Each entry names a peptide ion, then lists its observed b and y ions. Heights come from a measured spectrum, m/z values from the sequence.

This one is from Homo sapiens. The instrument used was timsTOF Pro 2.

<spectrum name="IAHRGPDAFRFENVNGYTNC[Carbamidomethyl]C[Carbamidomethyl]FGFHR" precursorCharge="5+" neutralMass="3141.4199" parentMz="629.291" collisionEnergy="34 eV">
<mz_values>230.127 312.178 412.187 459.246 492.202 516.268 549.224 599.748 663.336 699.357 709.790 747.390 756.379 805.913 823.367 862.934 891.445 965.495 972.977 983.397 1023.501 1097.440 1198.488 1361.551</mz_values>
<intensity_values>1000 57 359 464 427 703 396 609 807 422 302 427 677 401 193 526 516 370 438 302 245 307 323 224</intensity_values>
<annotation>"y3^2" "y2" "y6^2" "y3" "y7^2" "y4" "y8^2" "y9^2" "y5" "b12^2" "y11^2" "b7" "b13^2" "b14^2" "y6" "b15^2" "b16^2" "b9" "b17^2" "y7" "b18^2" "y8" "y9" "y10"</annotation>
</spectrum>

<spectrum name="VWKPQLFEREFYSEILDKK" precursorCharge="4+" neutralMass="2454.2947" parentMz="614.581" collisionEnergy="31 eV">
<mz_values>275.208 286.155 390.235 498.274 503.319 616.403 639.361 730.888 832.477 852.436 920.457 995.541 1021.533 1556.796</mz_values>
<intensity_values>760 802 1000 948 635 615 479 927 260 906 969 531 688 375</intensity_values>
<annotation>"y2" "b2" "y3" "y8^2" "y4" "y5" "b5" "b11^2" "y7" "y13^2" "b14^2" "y8" "y16^2" "y12"</annotation>
</spectrum>

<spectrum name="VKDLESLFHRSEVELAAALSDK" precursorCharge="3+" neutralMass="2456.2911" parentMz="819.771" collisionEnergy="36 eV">
<mz_values>675.367 788.451 932.509 936.994 1001.516 1055.071 1115.571</mz_values>
<intensity_values>385 385 240 635 1000 789 683</intensity_values>
<annotation>"y7" "y8" "b8" "y17^2" "y18^2" "b19^2" "y20^2"</annotation>
</spectrum>

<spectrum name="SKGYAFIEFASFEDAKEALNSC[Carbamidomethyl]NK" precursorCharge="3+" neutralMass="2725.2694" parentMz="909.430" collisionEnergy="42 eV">
<mz_values>436.219 507.256 508.218 532.264 567.782 601.298 622.261 625.296 654.325 763.351 767.409 806.383 806.867 832.386 896.451 935.425 980.441 1036.983 1043.520 1053.015 1063.520 1110.518 1114.557 1146.036 1227.568 1249.584 1256.078 1290.589 1348.657 1378.627 1525.695 1592.727 1663.764</mz_values>
<intensity_values>438 556 426 525 278 1000 278 537 389 438 494 228 605 463 358 809 327 506 414 543 537 370 432 364 284 401 846 302 549 216 111 271 327</intensity_values>
<annotation>"b4" "b5" "y4" "y9^2" "y10^2" "b11^2" "y5" "y11^2" "b6" "y13^2" "b7" "y7" "y14^2" "b15^2" "b8" "y8" "y17^2" "y18^2" "b9" "b19^2" "y9" "y19^2" "b10" "y20^2" "y21^2" "y11" "y22^2" "b23^2" "b12" "y12" "y13" "b14" "b15"</annotation>
</spectrum>

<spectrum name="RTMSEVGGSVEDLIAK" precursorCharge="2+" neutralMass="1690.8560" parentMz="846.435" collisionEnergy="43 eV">
<mz_values>258.156 331.234 444.318 559.345 605.271 704.340 874.488 988.531 1004.483 1087.599 1133.526 1248.552 1361.637 1545.758</mz_values>
<intensity_values>725 747 1000 583 406 780 769 583 450 264 593 539 143 209</intensity_values>
<annotation>"b2" "y3" "y4" "y5" "b5" "b6" "y8" "y10" "b10" "y11" "b11" "b12" "b13" "b15"</annotation>
</spectrum>